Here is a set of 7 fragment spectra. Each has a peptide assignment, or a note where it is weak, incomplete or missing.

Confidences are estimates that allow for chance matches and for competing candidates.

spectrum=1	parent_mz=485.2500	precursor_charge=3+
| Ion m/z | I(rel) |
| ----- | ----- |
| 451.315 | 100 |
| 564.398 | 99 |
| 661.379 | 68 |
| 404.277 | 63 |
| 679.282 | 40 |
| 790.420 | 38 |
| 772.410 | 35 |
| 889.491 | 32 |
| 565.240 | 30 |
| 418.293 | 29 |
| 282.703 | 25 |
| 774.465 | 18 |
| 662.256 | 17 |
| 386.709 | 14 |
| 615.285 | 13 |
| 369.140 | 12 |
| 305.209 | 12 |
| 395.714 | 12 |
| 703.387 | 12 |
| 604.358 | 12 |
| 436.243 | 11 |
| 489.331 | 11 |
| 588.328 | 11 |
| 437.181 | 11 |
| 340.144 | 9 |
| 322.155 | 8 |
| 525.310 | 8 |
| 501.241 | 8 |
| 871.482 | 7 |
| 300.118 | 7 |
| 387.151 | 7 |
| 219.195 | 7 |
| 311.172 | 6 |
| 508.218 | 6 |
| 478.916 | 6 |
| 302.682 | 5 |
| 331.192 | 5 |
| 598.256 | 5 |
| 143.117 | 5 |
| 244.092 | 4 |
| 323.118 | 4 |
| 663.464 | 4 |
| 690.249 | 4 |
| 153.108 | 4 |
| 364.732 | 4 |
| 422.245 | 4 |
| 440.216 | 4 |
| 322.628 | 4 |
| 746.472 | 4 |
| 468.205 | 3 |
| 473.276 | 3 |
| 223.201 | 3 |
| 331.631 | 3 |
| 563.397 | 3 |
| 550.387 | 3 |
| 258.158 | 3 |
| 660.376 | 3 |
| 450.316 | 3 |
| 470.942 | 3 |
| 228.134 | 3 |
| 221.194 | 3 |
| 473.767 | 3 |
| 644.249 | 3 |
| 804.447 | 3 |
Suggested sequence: [iTRAQ8plex]-LADGLNGADM[Oxidation]R as its M+1 isotope, almost certain
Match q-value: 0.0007; Observed mass: 1452.728 Da (M+1 peak); Order not shown by the fragments: M10-R11
Fragment ions:
mz,ion
322.155,y2 +M[Oxidation]R
437.181,y3 +D
508.218,y4 +A
565.240,y5 +G
679.282,y6 +N
340.144,y6^2
418.293,b1 +[iTRAQ8plex]-L
489.331,b2 +A
604.358,b3 +D
661.379,b4 +G
774.465,b5 +L
258.158,y2-CH4SO
501.241,y5-CH4SO
615.285,y6-CH4SO
662.256,y6-NH3
331.631,y6-NH3^2
871.482,b6-NH3
746.472,a5
478.916,prec-H2O^3
244.092,internal-ADG

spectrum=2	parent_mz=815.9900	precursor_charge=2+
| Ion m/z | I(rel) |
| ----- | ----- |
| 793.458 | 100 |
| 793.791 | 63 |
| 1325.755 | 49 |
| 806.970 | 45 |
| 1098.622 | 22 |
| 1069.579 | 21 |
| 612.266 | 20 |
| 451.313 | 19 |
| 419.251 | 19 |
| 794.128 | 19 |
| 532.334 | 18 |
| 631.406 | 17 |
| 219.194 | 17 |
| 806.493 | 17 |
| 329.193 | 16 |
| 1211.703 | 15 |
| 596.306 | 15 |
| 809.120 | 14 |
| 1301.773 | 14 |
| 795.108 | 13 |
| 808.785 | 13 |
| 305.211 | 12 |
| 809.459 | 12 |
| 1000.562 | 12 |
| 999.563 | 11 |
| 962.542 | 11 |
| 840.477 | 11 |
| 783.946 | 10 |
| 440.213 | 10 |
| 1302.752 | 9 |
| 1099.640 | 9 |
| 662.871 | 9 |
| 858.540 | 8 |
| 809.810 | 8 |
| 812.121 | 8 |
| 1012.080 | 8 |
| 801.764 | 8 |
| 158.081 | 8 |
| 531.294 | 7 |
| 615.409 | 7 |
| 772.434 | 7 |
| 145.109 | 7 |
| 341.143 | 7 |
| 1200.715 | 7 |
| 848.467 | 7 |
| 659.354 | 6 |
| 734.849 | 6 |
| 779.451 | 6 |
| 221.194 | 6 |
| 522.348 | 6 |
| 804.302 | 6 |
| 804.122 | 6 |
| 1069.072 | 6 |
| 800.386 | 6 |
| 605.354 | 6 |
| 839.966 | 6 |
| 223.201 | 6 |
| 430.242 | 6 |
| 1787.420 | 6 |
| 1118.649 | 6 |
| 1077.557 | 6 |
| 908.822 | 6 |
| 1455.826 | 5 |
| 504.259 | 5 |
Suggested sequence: [iTRAQ8plex]-NIVNLLQTTPGR as its M+1 isotope, almost certain
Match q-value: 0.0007; Observed mass: 1629.965 Da (M+1 peak); Order not shown by the fragments: N4-L5, P10-G11
Fragment ions:
mz,ion
329.193,y3 +PGR
430.242,y4 +T
531.294,y5 +T
659.354,y6 +Q
772.434,y7 +L
999.563,y9 +NL
1098.622,y10 +V
1211.703,y11 +I
419.251,b1 +[iTRAQ8plex]-N
532.334,b2 +I
631.406,b3 +V
858.540,b5 +NL
1200.715,b8 +LQT
1301.773,b9 +T
1455.826,b11 +PG
806.493,prec-H2O^2
806.970,prec-NH3^2
305.211,cleaved tag
1000.562,y9 13C

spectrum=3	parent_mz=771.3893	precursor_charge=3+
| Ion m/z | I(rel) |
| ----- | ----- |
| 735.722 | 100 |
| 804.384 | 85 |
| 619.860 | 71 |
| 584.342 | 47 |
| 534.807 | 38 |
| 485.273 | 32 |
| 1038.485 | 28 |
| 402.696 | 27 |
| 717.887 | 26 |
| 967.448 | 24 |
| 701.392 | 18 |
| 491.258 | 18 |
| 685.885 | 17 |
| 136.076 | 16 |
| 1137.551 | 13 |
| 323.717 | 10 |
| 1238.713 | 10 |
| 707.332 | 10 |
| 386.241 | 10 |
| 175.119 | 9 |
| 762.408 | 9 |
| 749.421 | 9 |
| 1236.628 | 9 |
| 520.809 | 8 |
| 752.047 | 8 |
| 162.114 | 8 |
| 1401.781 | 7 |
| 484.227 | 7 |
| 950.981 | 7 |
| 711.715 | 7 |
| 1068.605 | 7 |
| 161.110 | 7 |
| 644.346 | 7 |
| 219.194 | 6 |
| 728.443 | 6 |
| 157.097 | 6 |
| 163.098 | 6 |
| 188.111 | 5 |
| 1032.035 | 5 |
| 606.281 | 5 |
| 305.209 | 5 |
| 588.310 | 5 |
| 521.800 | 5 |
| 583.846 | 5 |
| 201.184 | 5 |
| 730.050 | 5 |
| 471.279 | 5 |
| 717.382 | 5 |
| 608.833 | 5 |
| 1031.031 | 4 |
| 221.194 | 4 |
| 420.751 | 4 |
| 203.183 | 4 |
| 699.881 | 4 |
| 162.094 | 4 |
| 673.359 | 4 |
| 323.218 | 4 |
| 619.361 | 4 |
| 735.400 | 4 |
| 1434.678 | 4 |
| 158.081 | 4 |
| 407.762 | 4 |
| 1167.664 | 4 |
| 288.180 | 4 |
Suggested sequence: [iTRAQ8plex]-NRVP[Oxidation]C[Carbamidomethyl]EVVAYPTDTSGAR, about even
Observed mass: 2311.146 Da
Fragment ions:
mz,ion
175.119,y1 +R
491.258,y5
606.281,y6 +D
707.332,y7 +T
804.384,y8 +P
402.696,y8^2
967.448,y9 +Y
484.227,y9^2
1038.485,y10 +A
1137.551,y11 +V
1236.628,y12 +V
288.180,b2^2 +[iTRAQ8plex]-NR
588.310,b7^2
673.359,b9^2 +VA
136.076,immonium Y

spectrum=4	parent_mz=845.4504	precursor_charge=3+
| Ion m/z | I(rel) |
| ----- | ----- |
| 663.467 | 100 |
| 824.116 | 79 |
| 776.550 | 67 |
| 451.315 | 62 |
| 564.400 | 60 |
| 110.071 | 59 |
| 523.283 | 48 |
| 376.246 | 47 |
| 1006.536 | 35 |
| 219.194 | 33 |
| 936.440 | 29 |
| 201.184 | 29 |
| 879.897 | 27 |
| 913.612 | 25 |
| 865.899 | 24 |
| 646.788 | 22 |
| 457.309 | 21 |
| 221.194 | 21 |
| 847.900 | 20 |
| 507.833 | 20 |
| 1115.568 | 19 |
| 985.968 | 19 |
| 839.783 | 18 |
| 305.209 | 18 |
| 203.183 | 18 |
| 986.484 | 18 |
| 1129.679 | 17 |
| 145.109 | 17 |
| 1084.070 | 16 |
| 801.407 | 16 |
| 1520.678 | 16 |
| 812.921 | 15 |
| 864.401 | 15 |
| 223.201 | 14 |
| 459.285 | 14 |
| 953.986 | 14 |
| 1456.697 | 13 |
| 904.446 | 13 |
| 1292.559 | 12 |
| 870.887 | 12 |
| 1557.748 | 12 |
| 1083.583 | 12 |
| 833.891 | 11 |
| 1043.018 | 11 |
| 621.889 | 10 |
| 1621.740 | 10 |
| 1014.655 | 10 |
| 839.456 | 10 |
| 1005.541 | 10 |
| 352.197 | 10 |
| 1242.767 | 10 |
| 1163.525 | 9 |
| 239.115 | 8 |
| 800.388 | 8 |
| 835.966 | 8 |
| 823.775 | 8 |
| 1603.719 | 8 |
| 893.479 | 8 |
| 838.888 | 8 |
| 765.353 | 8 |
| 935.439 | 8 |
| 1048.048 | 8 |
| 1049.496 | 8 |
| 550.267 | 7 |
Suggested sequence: [iTRAQ8plex]-AM[Oxidation]PEDANNELDTHIVLK[iTRAQ8plex], almost certain
Precursor error: -0.5 ppm; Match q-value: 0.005; Observed mass: 2533.329 Da; Order not shown by the fragments: P3-E4
Fragment ions:
mz,ion
451.315,y1 +K[iTRAQ8plex]
564.400,y2 +L
663.467,y3 +V
776.550,y4 +I
913.612,y5 +H
457.309,y5^2
1014.655,y6 +T
507.833,y6^2
1129.679,y7 +D
1242.767,y8 +L
621.889,y8^2
835.966,y12^2
893.479,y13^2 +D
1006.536,y15^2 +PE
376.246,b1 +[iTRAQ8plex]-A
523.283,b2 +M[Oxidation]
864.401,b5 +PED
935.439,b6 +A
1049.496,b7 +N
1163.525,b8 +N
1292.559,b9 +E
1520.678,b11 +LD
1621.740,b12 +T
879.897,b13^2 +H
936.440,b14^2 +I
985.968,b15^2 +V
459.285,b2-CH4SO
1603.719,b12-H2O
870.887,b13-H2O^2
824.116,prec-CH4SO^3
839.456,prec-H2O^3
839.783,prec-NH3^3
239.115,internal-TH
352.197,internal-THI
110.071,immonium H
305.209,cleaved tag

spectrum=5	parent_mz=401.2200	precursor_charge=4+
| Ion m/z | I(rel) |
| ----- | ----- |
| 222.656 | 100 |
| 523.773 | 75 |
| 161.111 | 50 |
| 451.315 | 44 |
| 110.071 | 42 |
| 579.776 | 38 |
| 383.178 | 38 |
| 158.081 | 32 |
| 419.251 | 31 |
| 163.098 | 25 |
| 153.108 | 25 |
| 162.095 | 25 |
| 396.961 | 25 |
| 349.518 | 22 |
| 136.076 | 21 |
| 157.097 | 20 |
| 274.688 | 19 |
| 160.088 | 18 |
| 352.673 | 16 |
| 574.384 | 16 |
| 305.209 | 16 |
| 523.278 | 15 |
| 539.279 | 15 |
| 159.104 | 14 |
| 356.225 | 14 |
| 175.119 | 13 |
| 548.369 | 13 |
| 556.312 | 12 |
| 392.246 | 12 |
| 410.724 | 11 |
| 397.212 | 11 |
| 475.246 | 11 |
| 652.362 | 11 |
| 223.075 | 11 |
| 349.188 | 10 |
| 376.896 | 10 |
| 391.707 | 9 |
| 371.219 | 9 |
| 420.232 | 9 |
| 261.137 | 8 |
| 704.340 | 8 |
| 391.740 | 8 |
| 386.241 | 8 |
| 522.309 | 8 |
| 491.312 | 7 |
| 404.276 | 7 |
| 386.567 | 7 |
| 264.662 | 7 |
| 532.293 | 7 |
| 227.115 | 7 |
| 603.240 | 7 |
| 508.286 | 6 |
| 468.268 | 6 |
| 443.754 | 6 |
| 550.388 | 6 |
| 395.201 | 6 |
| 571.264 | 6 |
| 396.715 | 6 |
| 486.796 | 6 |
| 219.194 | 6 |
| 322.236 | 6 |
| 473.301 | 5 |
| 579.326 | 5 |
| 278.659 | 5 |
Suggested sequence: [iTRAQ8plex]-NHPQ[Deamidated]FNDLRR, more likely than not or [iTRAQ8plex]-NHPQFNDLRR as its M+1 isotope, less likely
Observed mass: 1600.851 Da
Fragment ions, assuming the first:
mz,ion
175.119,y1 +R
222.656,y3^2 +LR
410.724,y6^2 +FND
475.246,y7^2 +Q[Deamidated]
523.773,y8^2 +P
349.518,y8^3
395.201,y9^3 +H
419.251,b1 +[iTRAQ8plex]-N
556.312,b2 +H
278.659,b2^2
391.707,b4^2 +PQ[Deamidated]
579.776,b7^2 +FND
539.279,b2-NH3
571.264,b7-NH3^2
396.715,prec-H2O^4
396.961,prec-NH3^4
603.240,internal-PQ[Deamidated]FND
110.071,immonium H
397.212,prec-NH3^4 13C

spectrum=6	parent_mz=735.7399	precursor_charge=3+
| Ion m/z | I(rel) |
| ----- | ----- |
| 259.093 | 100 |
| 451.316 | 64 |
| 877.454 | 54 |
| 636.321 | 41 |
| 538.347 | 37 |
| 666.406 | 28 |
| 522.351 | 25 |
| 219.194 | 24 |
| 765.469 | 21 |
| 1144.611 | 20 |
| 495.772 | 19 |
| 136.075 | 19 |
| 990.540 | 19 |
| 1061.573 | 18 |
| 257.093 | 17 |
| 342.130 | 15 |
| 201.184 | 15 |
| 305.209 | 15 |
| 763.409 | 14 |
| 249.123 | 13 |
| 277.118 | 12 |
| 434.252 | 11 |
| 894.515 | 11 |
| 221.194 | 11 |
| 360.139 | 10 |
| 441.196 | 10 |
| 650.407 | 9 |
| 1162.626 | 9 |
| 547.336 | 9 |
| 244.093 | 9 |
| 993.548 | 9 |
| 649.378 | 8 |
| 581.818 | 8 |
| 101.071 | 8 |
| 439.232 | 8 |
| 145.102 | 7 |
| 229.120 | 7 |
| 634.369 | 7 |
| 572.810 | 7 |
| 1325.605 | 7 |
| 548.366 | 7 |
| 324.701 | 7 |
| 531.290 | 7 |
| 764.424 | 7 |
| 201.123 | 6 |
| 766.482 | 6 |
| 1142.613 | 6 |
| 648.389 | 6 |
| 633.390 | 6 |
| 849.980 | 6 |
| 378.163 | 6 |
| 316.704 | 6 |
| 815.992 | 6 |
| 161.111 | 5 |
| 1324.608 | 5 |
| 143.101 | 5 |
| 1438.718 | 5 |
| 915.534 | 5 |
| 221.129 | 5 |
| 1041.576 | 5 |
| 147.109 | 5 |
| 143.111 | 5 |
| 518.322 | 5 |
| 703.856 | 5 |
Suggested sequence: [iTRAQ8plex]-ELSENIATFEVQSK[iTRAQ8plex] as its M+2 isotope, almost certain
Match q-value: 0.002; Observed mass: 2204.198 Da (M+2 peak); Order not shown by the fragments: none
Fragment ions:
mz,ion
451.316,y1 +K[iTRAQ8plex]
538.347,y2 +S
666.406,y3 +Q
765.469,y4 +V
894.515,y5 +E
1041.576,y6 +F
434.252,b1 +[iTRAQ8plex]-E
547.336,b2 +L
634.369,b3 +S
763.409,b4 +E
877.454,b5 +N
990.540,b6 +I
1061.573,b7 +A
1162.626,b8 +T
1438.718,b10 +FE
648.389,y3-H2O
649.378,y3-NH3
324.701,y3-H2O^2
1144.611,b8-H2O
201.123,internal-LS
221.129,internal-TF-CO
244.093,internal-EN
249.123,internal-TF
277.118,internal-FE
378.163,internal-TFE
101.071,immonium Q
305.209,cleaved tag

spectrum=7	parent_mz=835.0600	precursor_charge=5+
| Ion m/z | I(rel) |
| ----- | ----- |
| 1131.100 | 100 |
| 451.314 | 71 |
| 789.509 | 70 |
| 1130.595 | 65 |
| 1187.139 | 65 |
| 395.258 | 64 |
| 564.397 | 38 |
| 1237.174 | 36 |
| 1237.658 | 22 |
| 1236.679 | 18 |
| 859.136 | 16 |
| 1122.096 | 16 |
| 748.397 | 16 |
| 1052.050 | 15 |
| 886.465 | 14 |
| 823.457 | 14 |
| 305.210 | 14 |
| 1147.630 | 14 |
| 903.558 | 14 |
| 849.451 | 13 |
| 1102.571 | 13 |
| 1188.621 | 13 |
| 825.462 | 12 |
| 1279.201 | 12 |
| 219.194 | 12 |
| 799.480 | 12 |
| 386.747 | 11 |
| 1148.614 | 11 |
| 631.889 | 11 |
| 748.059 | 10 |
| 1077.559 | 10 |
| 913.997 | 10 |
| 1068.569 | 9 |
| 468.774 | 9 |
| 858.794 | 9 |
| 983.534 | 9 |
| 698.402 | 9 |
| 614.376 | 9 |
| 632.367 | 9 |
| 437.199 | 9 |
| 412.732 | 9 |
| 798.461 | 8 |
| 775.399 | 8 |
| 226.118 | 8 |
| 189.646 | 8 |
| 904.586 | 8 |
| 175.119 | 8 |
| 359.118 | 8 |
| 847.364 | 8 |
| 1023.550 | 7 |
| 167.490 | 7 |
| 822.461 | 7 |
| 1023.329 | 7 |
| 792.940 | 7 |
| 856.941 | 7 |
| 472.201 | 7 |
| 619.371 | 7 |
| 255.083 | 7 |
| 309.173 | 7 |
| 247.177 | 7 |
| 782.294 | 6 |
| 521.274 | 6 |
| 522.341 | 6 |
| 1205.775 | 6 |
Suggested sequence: [iTRAQ8plex]-TNVGFLLN[Deamidated]VLSHPEFETGIVTTSFIDENPQLK[iTRAQ8plex] as its M+2 isotope, highly likely
Observed mass: 4170.264 Da (M+2 peak); Order not shown by the fragments: T1-V3, G4-F5, L6-E14, F15-E16, I19-V20, T21-I25, D26-E27, P29-Q30
Fragment ions:
mz,ion
451.314,y1 +K[iTRAQ8plex]
564.397,y2 +L
789.509,y4 +PQ
395.258,y4^2
903.558,y5 +N
1147.630,y7 +DE
983.534,y15^2
619.371,b3 +[iTRAQ8plex]-TNV
823.457,b5 +GF
913.997,b14^2
1052.050,b16^2 +FE
1102.571,b17^2 +T
1131.100,b18^2 +G
1237.174,b20^2 +IV
386.747,y4-NH3^2
1130.595,y7-NH3
1122.096,b18-H2O^2
226.118,internal-PQ
359.118,internal-DEN
437.199,internal-TTSF
472.201,internal-IDEN
305.210,cleaved tag

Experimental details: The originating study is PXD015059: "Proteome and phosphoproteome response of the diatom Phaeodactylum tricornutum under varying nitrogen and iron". Taxon: Phaeodactylum tricornutum. Digestion: trypsin. The mass spectrometer used for acquisition was LTQ Orbitrap Velos.